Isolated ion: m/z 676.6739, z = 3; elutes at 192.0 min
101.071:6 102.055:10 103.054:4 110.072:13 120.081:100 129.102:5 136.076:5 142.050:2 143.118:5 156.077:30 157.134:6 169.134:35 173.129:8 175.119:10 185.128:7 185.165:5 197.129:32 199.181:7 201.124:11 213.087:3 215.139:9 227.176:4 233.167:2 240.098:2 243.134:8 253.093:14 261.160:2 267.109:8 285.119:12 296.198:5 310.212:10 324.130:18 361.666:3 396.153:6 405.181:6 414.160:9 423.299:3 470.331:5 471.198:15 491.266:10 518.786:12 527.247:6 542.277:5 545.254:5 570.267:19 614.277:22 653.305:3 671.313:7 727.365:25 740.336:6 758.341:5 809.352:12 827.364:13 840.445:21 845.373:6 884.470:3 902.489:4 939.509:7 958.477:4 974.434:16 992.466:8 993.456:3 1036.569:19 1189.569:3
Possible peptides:
1. DHAFVTSSFPVILSIEEH (99%)
Precursor error: -0.1 ppm; Share of listed intensity explained: 80%; Protein's organism: Homo sapiens; Order not fixed by the main ion series: D1-H2
Peak identities: [(102.055, "E immonium"), (110.072, "H immonium"), (120.081, "F immonium"), (156.077, "y1"), (169.134, "internal PV-CO"), (173.129, "internal VT-CO"), (197.129, "internal PV"), (199.181, "internal IL-CO"), (201.124, "internal VT"), (215.139, "internal IE-CO"), (227.176, "internal IL"), (243.134, "internal IE"), (253.093, "b2"), (267.109, "y2-H2O"), (285.119, "y2"), (310.212, "internal PVI"), (324.130, "b3"), (396.153, "y3-H2O"), (414.160, "y3"), (423.299, "internal PVIL"), (471.198, "b4"), (518.786, "y9 2+"), (527.247, "y4"), (545.254, "b10 2+"), (570.267, "b5"), (614.277, "y5"), (653.305, "b6-H2O"), (671.313, "b6"), (727.365, "y6"), (740.336, "b7-H2O"), (758.341, "b7"), (827.364, "b8-H2O"), (840.445, "y7"), (845.373, "b8"), (939.509, "y8"), (974.434, "b9-H2O"), (1036.569, "y9")]

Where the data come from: The biological source of the sample is Homo sapiens. Sample details: material: formalin-fixed paraffin-embedded tumor tissue; clinical group: diffuse large B-cell lymphoma; mixed: patient tumor and super-SILAC cell line standard; extract: tryptic peptides, strong anion exchange fractionation. Fragmentation | HCD.